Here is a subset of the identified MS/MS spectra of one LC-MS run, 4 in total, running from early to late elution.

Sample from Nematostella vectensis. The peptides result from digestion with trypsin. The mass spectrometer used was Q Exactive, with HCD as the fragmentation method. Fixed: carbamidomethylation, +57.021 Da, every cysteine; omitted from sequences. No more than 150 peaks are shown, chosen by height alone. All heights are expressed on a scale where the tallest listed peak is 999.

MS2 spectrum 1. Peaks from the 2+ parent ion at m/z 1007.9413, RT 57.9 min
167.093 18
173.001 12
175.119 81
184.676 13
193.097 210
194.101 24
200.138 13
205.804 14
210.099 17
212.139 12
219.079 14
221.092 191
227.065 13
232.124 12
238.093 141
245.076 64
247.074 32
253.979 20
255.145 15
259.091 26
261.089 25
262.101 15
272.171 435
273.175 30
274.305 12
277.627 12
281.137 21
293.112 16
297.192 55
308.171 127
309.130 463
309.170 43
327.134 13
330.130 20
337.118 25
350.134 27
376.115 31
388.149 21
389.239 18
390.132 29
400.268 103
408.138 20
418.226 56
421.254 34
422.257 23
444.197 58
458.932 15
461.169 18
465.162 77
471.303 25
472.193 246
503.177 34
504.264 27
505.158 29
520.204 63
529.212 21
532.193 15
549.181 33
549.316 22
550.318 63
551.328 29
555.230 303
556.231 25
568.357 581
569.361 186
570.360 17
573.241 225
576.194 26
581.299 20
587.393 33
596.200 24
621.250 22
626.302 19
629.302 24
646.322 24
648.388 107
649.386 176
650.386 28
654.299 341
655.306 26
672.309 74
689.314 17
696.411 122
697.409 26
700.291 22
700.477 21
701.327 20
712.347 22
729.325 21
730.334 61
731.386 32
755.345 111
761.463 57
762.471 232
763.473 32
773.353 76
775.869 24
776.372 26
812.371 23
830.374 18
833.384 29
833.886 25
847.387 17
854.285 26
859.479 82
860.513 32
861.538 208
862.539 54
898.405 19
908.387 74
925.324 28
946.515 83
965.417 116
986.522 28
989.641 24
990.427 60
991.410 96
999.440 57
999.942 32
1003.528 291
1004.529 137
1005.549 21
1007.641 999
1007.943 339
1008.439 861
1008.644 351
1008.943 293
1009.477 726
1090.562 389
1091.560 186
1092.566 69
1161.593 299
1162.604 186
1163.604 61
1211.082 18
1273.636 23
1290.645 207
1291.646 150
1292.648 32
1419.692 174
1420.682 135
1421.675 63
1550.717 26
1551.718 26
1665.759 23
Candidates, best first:
1. GYEDMEEASGSYQPAKPR (99%)
Molecular formula: C85H127N23O32S | Residues whose order the peaks leave open: G1-Y2
Fragment matches: 175.12 (y1), 193.10 (a2), 194.10 (a2 isotope), 200.14 (internal AK), 219.08 (internal DM-CO), 221.09 (b2), 227.07 (internal ED-H2O), 245.08 (internal ED), 247.07 (internal DM), 255.15 (y2-NH3), 259.09 (internal EE), 261.09 (internal ME), 272.17 (y2), 273.18 (y2 isotope), 293.11 (internal YE), 297.19 (internal PAK), 330.13 (internal EEA), 350.13 (b3), 376.12 (internal EDM), 390.13 (internal MEE), 400.27 (y3), 408.14 (internal YED), 461.17 (internal MEEA), 465.16 (b4), 471.30 (y4), 505.16 (internal EDME), 551.33 (y5-NH3), 568.36 (y5), 569.36 (y5 isotope), 570.36 (y5 2nd isotope), 581.30 (y11 2+), 596.20 (b5), 696.41 (y6), 697.41 (y6 isotope), 775.87 (y14 2+), 776.37 (y14 2+ isotope), 833.38 (y15 2+), 833.89 (y15 2+ isotope), 854.29 (b7), 859.48 (y7), 925.32 (b8), 946.52 (y8), 999.44 (parent-NH3 2+), 999.94 (parent-NH3 2+ isotope), 1003.53 (y9), 1004.53 (y9 isotope), 1007.94 (parent 2+), 1090.56 (y10), 1091.56 (y10 isotope), 1092.57 (y10 2nd isotope), 1161.59 (y11), 1162.60 (y11 isotope), 1163.60 (y11 2nd isotope), 1273.64 (y12-NH3), 1290.65 (y12), 1291.65 (y12 isotope), 1292.65 (y12 2nd isotope), 1419.69 (y13), 1550.72 (y14), 1551.72 (y14 isotope), 1665.76 (y15)

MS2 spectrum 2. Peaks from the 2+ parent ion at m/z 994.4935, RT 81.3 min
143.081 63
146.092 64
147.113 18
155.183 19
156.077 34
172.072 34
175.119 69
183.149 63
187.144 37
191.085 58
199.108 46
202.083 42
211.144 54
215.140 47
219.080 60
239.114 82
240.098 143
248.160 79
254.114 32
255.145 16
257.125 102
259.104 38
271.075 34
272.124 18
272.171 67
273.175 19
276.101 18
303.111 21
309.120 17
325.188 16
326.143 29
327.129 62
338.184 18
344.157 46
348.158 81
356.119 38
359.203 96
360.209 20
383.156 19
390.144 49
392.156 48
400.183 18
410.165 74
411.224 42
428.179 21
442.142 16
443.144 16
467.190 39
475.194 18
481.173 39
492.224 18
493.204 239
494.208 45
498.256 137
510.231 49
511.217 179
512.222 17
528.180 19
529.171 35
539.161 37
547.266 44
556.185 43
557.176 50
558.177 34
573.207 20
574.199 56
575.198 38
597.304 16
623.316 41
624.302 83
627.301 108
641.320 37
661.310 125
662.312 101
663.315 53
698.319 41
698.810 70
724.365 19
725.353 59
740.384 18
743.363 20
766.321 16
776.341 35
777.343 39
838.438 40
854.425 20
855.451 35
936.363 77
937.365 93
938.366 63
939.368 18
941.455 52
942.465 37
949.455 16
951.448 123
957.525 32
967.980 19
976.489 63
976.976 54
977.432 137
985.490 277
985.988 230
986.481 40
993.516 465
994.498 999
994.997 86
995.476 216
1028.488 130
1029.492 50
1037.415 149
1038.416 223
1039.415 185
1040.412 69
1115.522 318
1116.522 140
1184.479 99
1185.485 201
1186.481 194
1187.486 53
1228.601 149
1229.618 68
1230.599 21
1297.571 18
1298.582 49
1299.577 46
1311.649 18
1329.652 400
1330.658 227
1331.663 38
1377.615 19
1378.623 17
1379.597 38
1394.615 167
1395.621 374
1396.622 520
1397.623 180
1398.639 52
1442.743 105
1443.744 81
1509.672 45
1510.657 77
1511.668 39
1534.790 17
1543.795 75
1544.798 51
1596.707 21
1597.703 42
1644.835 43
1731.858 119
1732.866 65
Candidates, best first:
1. QQSTTITLSSSNIESYTK (99%)
Molecular formula: C83H138N22O34 | Residues whose order the peaks leave open: none
Fragment matches: 147.11 (y1), 239.11 (b2-H2O), 240.10 (b2-NH3), 248.16 (y2), 257.13 (b2), 326.14 (b3-H2O), 327.13 (b3-NH3), 344.16 (b3), 411.22 (y3), 428.18 (b4-NH3), 498.26 (y4), 627.30 (y5), 641.32 (b6-H2O), 740.38 (y6), 743.36 (b7-NH3), 854.43 (y7), 855.45 (b8-H2O), 941.46 (y8), 942.47 (y8 isotope), 985.49 (parent-H2O 2+), 985.99 (parent-H2O 2+ isotope), 986.48 (parent-H2O 2+ 2nd isotope), 994.50 (parent 2+), 995.00 (parent 2+ isotope), 1028.49 (y9), 1029.49 (y9 isotope), 1115.52 (y10), 1116.52 (y10 isotope), 1228.60 (y11), 1230.60 (b12-H2O), 1311.65 (y12-H2O), 1329.65 (y12), 1330.66 (y12 isotope), 1331.66 (y12 2nd isotope), 1442.74 (y13), 1443.74 (y13 isotope), 1543.80 (y14), 1544.80 (y14 isotope), 1644.84 (y15), 1731.86 (y16), 1732.87 (y16 isotope)

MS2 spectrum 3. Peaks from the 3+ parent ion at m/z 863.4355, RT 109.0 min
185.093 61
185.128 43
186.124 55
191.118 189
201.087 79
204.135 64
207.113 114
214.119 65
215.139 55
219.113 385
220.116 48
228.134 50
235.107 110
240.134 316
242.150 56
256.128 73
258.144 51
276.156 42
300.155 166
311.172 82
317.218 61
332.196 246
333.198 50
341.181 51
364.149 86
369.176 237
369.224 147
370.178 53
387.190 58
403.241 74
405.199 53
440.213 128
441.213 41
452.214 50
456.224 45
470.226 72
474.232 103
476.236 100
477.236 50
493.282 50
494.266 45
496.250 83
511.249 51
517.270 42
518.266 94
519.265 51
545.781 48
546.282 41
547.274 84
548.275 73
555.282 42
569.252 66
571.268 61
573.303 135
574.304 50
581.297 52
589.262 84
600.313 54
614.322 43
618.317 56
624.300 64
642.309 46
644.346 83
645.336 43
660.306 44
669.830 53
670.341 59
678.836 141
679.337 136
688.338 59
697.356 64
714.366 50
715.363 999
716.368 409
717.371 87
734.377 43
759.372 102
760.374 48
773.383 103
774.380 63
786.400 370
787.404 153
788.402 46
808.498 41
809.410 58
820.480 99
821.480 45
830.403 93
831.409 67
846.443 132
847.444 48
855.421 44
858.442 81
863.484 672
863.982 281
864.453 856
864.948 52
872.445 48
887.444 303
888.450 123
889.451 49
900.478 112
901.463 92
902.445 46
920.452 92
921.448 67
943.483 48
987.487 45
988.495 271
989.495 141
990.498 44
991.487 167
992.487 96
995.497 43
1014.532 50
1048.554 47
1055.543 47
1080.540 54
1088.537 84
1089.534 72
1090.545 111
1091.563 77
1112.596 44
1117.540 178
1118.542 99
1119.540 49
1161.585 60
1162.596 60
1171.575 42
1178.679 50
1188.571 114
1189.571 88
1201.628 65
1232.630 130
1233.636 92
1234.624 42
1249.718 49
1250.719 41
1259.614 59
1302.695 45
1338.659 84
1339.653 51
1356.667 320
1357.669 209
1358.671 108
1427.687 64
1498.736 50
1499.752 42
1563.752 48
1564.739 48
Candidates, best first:
1. AFLADPSAFAVAAPAAETTAPAAAEEK (99%)
Molecular formula: C116H178N28O39 | Residues whose order the peaks leave open: A1-F2, A4-D5, S7-A8, E26-K27
Fragment matches: 185.09 (internal PS), 185.13 (internal LA), 191.12 (a2), 201.09 (internal AE), 214.12 (internal AAA), 219.11 (b2), 220.12 (b2 isotope), 240.13 (internal AAP), 242.15 (internal AVA), 256.13 (internal PSA), 258.14 (y2-H2O), 276.16 (y2), 300.16 (internal LAD), 311.17 (internal AAPA), 332.20 (b3), 333.20 (b3 isotope), 341.18 (internal TAPA), 369.18 (internal PAAE), 370.18 (internal PAAE isotope), 387.19 (y3-H2O), 405.20 (y3), 440.21 (internal PAAAE), 441.21 (internal PAAAE isotope), 470.23 (internal PAAET), 474.23 (internal PSAFA), 476.24 (y4), 477.24 (y4 isotope), 518.27 (b5), 519.27 (b5 isotope), 547.27 (y5), 569.25 (internal PAAAEE), 571.27 (internal PAAETT), 573.30 (internal PSAFAV), 574.30 (internal PSAFAV isotope), 618.32 (y6), 669.83 (y14-H2O 2+), 678.84 (y14 2+), 679.34 (y14 2+ isotope), 697.36 (y7-H2O), 715.36 (y7), 716.37 (y7 isotope), 717.37 (y7 2nd isotope), 773.38 (b8), 774.38 (b8 isotope), 786.40 (y8), 787.40 (y8 isotope), 788.40 (y8 2nd isotope), 887.44 (y9), 888.45 (y9 isotope), 889.45 (y9 2nd isotope), 902.45 (b9-H2O), 920.45 (b9), 921.45 (b9 isotope), 987.49 (y21 2+), 988.50 (y10), 989.50 (y10 isotope), 990.50 (y10 2nd isotope), 991.49 (b10), 992.49 (b10 isotope), 1090.55 (b11), 1117.54 (y11), 1118.54 (y11 isotope), 1119.54 (y11 2nd isotope), 1161.59 (b12), 1162.60 (b12 isotope), 1188.57 (y12), 1189.57 (y12 isotope), 1232.63 (b13), 1233.64 (b13 isotope), 1259.61 (y13), 1338.66 (y14-H2O), 1339.65 (y14-H2O isotope), 1356.67 (y14), 1357.67 (y14 isotope), 1358.67 (y14 2nd isotope), 1427.69 (y15), 1498.74 (y16), 1499.75 (y16 isotope)

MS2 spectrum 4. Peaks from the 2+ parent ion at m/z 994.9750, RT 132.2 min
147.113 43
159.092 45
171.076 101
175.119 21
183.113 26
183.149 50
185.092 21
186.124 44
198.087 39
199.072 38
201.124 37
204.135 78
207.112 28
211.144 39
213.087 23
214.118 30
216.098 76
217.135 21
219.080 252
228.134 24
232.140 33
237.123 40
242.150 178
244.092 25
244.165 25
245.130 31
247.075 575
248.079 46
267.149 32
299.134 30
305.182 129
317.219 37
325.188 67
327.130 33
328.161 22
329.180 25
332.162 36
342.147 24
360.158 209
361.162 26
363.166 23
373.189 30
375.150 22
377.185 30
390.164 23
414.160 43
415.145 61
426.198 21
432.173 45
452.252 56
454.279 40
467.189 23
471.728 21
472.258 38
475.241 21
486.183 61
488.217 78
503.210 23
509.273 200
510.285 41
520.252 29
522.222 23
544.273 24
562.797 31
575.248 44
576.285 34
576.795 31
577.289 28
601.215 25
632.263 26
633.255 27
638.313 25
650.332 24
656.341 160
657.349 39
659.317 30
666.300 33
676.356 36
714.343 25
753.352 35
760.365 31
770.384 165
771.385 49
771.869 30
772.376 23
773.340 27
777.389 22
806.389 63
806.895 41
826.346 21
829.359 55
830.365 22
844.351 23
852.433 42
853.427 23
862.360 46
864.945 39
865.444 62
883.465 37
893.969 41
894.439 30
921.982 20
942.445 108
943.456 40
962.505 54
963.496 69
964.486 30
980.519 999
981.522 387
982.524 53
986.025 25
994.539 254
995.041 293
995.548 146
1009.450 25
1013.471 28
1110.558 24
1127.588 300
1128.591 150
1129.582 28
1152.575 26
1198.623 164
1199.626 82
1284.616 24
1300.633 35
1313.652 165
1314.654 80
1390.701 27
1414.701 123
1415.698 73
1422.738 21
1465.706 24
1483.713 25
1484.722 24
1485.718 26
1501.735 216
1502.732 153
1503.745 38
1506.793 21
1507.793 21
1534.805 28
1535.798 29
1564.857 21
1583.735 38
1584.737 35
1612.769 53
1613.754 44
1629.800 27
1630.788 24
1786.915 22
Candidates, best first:
1. DMIQSTDAFPLNFGFTGK (99%)
Molecular formula: C90H133N21O28S | Residues whose order the peaks leave open: D1-M2
Fragment matches: 147.11 (y1), 183.15 (internal PL-CO), 186.12 (y2-H2O), 198.09 (internal QS-H2O), 204.14 (y2), 211.14 (internal PL), 216.10 (internal QS), 217.14 (internal MI-CO), 219.08 (a2), 228.13 (internal LN), 242.15 (internal IQ), 245.13 (internal MI), 247.08 (b2), 248.08 (b2 isotope), 305.18 (y3), 325.19 (internal PLN), 329.18 (internal IQS), 332.16 (a3), 342.15 (b3-H2O), 360.16 (b3), 361.16 (b3 isotope), 363.17 (internal GFTG), 373.19 (internal MIQ), 375.15 (internal STDA), 432.17 (internal QSTD), 452.25 (y4), 472.26 (internal FPLN), 488.22 (b4), 509.27 (y5), 575.25 (b5), 656.34 (y6), 657.35 (y6 isotope), 753.35 (y7-NH3), 770.38 (y7), 771.39 (y7 isotope), 806.39 (y15-H2O 2+), 806.90 (y15-H2O 2+ isotope), 844.35 (b8-H2O), 862.36 (b8), 883.47 (y8), 962.51 (y9-H2O), 963.50 (y9-NH3), 980.52 (y9), 981.52 (y9 isotope), 982.52 (y9 2nd isotope), 1110.56 (y10-NH3), 1127.59 (y10), 1128.59 (y10 isotope), 1198.62 (y11), 1199.63 (y11 isotope), 1313.65 (y12), 1314.65 (y12 isotope), 1414.70 (y13), 1415.70 (y13 isotope), 1483.71 (y14-H2O), 1484.72 (y14-H2O isotope), 1485.72 (y14-H2O 2nd isotope), 1501.74 (y14), 1502.73 (y14 isotope), 1503.75 (y14 2nd isotope), 1612.77 (y15-NH3), 1629.80 (y15)